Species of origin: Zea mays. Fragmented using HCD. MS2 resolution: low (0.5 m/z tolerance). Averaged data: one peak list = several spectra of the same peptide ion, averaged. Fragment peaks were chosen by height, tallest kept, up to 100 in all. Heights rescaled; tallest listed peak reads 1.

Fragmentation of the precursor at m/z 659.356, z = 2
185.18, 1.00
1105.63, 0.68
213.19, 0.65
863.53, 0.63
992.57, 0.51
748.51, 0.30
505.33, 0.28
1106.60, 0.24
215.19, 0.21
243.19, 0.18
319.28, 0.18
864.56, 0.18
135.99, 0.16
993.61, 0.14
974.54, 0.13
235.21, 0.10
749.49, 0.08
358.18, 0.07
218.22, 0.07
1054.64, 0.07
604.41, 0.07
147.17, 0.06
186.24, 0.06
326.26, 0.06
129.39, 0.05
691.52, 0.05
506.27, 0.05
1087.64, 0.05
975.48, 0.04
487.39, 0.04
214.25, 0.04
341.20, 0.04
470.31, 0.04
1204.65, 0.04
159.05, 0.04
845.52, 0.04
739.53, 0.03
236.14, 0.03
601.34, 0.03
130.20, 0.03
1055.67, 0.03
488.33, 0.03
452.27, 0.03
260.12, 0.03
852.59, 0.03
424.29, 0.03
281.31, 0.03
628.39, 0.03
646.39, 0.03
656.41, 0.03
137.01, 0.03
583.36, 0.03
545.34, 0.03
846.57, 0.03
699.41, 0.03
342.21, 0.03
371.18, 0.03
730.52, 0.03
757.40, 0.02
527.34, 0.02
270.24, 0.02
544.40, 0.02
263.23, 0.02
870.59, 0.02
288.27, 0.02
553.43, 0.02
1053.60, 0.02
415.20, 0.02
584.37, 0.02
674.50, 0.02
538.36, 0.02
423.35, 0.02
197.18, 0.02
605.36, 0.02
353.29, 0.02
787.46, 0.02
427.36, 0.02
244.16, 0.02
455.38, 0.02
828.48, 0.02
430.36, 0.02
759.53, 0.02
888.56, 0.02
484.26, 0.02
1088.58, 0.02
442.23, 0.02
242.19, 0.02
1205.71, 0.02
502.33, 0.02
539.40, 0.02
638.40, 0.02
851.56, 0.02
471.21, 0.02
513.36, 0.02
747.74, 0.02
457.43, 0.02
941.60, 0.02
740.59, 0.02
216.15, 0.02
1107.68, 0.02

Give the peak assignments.
ion	m/z
y1	147.17
a2	185.18
b2	213.19
y2	218.22
y3	319.28
b3	326.26
y4-H2O	487.39
y4	505.33
y4+i	506.27
y5	604.41
y5+i	605.36
y6-NH3	674.50
y6	691.52
y7-H2O	730.52
y7	748.51
y7+i	749.49
y8-H2O	845.52
y8-H2O+i	846.57
y8	863.53
y8+i	864.56
y9-H2O	974.54
y9	992.57
y9+i	993.61
y10-H2O	1087.64
y10	1105.63
y10+i	1106.60
y11	1204.65
y11+i	1205.71

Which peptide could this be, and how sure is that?
LVLEDGSVWTAK
P(correct): 99%

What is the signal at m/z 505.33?
Identity of m/z 505.33: y4 - the last 4 residues (WTAK), charge 1+.

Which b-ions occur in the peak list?
b2 and b3.

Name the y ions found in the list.
y1, y2, y3, y4, y5, y6, y7, y8, y9, y10 and y11.

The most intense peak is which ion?
The annotation at m/z 185.18 is a2, which stands for the first 2 residues (LV), charge 1+, minus CO.